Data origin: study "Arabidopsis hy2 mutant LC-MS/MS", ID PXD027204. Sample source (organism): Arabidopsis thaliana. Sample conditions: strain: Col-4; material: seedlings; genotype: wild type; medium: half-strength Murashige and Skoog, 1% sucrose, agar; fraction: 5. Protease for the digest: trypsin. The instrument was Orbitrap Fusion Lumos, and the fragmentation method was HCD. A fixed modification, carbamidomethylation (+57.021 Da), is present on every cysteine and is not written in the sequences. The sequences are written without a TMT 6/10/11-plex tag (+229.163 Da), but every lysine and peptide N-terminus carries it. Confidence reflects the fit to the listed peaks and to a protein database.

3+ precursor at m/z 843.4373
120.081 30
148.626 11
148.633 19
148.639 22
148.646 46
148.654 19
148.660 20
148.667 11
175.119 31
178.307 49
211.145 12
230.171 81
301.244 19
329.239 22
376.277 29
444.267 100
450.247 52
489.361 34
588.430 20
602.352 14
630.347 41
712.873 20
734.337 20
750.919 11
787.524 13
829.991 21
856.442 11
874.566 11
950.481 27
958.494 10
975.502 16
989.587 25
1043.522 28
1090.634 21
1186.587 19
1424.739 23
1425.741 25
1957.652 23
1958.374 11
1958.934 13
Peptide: VDWPETFPFKEEDFQR 90%
Monoisotopic mass: 2527.2789 Da | Mass error: +4.4 ppm | Bonds covered: 7 of 15 | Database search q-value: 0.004 | Residues whose order the peaks leave open: P4-E5, T6-F7, P8-D13, F14-Q15
Explained peaks:
- 444.267: b2
- 230.171: intact tag
- 450.247: y3
- 630.347: b3
- 175.119: y1
- 120.081: imm. F
- 1425.741: y9 isotope
- 1424.739: y9
- 329.239: b1
- 712.873: y9²⁺
- 301.244: a1
- 975.502: int PFKEED
- 602.352: a3
- 856.442: b5